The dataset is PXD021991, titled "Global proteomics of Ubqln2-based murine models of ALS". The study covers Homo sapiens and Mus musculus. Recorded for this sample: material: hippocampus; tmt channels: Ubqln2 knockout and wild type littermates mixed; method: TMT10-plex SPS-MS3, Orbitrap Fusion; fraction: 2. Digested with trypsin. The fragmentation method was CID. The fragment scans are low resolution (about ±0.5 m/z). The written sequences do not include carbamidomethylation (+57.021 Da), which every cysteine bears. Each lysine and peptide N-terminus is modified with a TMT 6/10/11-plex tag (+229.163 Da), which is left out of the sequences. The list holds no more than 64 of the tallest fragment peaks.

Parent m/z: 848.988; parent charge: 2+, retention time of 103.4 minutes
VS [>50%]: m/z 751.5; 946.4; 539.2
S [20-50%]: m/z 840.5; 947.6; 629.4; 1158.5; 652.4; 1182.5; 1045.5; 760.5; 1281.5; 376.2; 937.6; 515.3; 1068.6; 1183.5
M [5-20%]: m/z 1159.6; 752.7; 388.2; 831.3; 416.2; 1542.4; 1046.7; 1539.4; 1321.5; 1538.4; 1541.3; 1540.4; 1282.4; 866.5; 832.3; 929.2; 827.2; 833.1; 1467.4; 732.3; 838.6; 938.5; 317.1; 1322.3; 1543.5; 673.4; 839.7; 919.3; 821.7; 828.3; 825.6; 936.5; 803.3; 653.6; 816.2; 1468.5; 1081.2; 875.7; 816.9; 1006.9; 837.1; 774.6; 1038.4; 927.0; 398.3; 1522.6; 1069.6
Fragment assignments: y1 +K at 376.2, y2 +Y at 539.2, y3 +I at 652.4, y4 +V at 751.5, y5 +D at 866.5, y6 +A at 937.6, y7 +M at 1068.6, y8 +N at 1182.5, y9 +V at 1281.5, b1 +S at 317.1, b2 +V at 416.2, b3 +V at 515.3, b4 +N at 629.4, b5 +M at 760.5, b6 +A at 831.3, b7 +D at 946.4, b8 +V at 1045.5, b9 +I at 1158.5, b10 +Y at 1321.5, y6-H2O at 919.3, b2-H2O at 398.3, a2 at 388.2, a5 at 732.3, a6 at 803.3, b6 13C at 832.3, y6 13C at 938.5, b8 13C at 1046.7, y7 13C at 1069.6, b9 13C at 1159.6, y8 13C at 1183.5, y9 13C at 1282.4, b10 13C at 1322.3
Peptide call: SVVNMADVIYK - 0.99
Share of listed intensity explained: 70%
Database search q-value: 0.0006
Order not shown by the fragments: none